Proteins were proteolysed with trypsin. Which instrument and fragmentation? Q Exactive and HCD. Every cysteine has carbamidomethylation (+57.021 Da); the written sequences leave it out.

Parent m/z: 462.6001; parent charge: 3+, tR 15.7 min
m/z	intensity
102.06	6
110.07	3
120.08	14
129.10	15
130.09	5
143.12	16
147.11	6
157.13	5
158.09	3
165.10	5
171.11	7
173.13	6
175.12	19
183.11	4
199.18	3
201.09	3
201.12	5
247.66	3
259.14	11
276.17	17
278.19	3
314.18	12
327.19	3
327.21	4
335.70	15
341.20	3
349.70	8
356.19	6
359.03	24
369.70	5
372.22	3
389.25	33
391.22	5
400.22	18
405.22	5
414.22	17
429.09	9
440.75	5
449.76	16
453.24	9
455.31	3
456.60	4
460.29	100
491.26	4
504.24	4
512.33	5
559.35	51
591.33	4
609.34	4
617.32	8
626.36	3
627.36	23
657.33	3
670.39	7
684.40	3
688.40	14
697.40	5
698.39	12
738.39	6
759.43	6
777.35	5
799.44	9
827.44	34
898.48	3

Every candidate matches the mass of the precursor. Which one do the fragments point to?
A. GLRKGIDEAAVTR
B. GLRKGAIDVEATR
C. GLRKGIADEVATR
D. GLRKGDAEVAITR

GLRKGDAEVAITR, choice D. Matched b and y ions by option: 6 for A, 6 for B, 6 for C and 17 for D.

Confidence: high
What each peak is: y4+ = 460.29 | y5+ = 559.35 | b8+ = 827.44 | y3+ = 389.25 | b6+ = 627.36 | y1+ = 175.12 | y2+ = 276.17 | b8++ = 414.22 | a2+ = 143.12 | y6+ = 688.40 | b6++ = 314.18 | b7+ = 698.39 | y2-NH3+ = 259.14 | a8+ = 799.44 | b7++ = 349.70 | y6-H2O+ = 670.39 | b2+ = 171.11 | y7+ = 759.43 | imm(E) = 102.06 | b8-H2O++ = 405.22 | b5+ = 512.33 | b3+ = 327.21 | precursor-H2O+++ = 456.60 | b6-H2O+ = 609.34 | AE internal = 201.09 | y1-NH3+ = 158.09 | b4+ = 455.31 | b5-H2O++ = 247.66 | y3-NH3+ = 372.22